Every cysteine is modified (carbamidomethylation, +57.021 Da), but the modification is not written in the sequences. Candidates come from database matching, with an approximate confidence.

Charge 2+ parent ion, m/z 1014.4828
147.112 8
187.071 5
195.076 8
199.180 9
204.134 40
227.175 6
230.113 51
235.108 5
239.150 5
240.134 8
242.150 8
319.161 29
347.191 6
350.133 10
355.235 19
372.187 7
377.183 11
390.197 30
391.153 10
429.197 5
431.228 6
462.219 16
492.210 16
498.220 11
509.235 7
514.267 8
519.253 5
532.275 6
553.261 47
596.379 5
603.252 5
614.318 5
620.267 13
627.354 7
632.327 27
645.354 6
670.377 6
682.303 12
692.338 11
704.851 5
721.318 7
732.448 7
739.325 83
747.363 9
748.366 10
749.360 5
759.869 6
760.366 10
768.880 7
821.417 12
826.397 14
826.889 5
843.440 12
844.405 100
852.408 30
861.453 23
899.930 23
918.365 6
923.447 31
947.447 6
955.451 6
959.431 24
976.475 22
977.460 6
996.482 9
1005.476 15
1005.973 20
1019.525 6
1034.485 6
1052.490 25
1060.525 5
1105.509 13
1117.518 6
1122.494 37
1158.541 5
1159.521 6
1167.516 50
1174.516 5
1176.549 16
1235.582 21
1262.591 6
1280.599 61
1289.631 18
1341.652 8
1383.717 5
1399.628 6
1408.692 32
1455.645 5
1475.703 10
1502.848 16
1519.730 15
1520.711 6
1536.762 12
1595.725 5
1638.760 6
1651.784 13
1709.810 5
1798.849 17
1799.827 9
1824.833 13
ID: TQFDQKLDEAIGEYADGK
Confidence: 99%
Close rivals: none
Modifications: none
Chemical formula: C88H134N22O33
Monoisotopic mass: 2026.9484 Da
Mass error: +1.3 ppm
Share of listed intensity explained: 64%
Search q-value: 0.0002
Source protein: Outer membrane protein transport protein (Ompp1/fadl/todx) (PBR_2302, D8DU37)
Taxon: Segatella baroniae
Precursor neutral mass: 2026.951 Da
Residues the ladder does not order: T1-Q2
Explained peaks: y1 147.11, int. GE 187.07, y2 204.13, b2 230.11, int. YA 235.11, int. AIG 242.15, y3 319.16, int. GEY 350.13, y4-H2O 372.19, b3 377.18, y4 390.20, int. LDEA 429.20, b4 492.21, int. FDQK 519.25, y5 553.26, b5 620.27, y6 682.30, y13(2+) 704.85, y7-H2O 721.32, y7 739.33, b6 748.37, y14-H2O(2+) 759.87, y14-NH3(2+) 760.37, y14(2+) 768.88, y15(2+) 826.40, b7-H2O 843.44, y8 852.41, b7 861.45, y16(2+) 899.93, y9 923.45, y17-NH3(2+) 955.45, b8 976.48, precursor-H2O(2+) 1005.48, precursor-NH3(2+) 1005.97, y10-H2O 1034.49, y10 1052.49, b9 1105.51, b10-H2O 1158.54, b10-NH3 1159.52, y11 1167.52, b10 1176.55, y12-H2O 1262.59, y12 1280.60, b11 1289.63, y13 1408.69, b13 1475.70, y14-NH3 1519.73, y14 1536.76, b14 1638.76, y15 1651.78, b15 1709.81, y16 1798.85, b16 1824.83

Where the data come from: The sample comes from Segatella baroniae B14. Recorded for this sample: strain: B14; material: cells; medium: M2-B. The peptides come from proteins digested with trypsin. Run on Q Exactive HF, fragmented with HCD.